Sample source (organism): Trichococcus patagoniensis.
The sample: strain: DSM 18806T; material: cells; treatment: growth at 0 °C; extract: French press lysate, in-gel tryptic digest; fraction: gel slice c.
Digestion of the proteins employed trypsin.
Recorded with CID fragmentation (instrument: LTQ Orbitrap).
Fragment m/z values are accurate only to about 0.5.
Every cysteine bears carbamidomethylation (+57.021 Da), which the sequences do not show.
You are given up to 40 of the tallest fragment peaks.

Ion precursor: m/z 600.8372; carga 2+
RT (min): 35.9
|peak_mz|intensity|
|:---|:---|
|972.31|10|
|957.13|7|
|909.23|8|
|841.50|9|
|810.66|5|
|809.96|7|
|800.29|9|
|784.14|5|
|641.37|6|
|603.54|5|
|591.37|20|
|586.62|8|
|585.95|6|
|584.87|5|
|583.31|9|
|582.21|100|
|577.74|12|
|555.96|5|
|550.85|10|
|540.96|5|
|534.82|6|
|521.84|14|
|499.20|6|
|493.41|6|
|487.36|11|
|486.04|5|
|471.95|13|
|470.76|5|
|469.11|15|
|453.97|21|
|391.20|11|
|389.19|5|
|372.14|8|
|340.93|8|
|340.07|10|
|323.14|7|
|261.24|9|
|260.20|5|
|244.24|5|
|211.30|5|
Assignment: TGGPADVLVFPK
Match confidence: 99%
Chemical formula: C56H89N13O16; Precursor error: +4.0 ppm; Share of listed intensity explained: 20%; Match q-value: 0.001; From protein: UDP-N-acetylenolpyruvoylglucosamine reductase (murB, A0A2T5IMT9); Residues: 29-40; Protein's organism: Trichococcus patagoniensis; Neutral mass: 1199.660 Da; Residues whose order the peaks leave open: T1-G2, G3-V9, P11-K12
Peak assignments: 391.20 y3, 521.84 y10^2+, 809.96 b9, 957.13 b10, 471.95 y4-18, 585.95 y5-17, 800.29 y7-17, 591.37 precursor-18^2+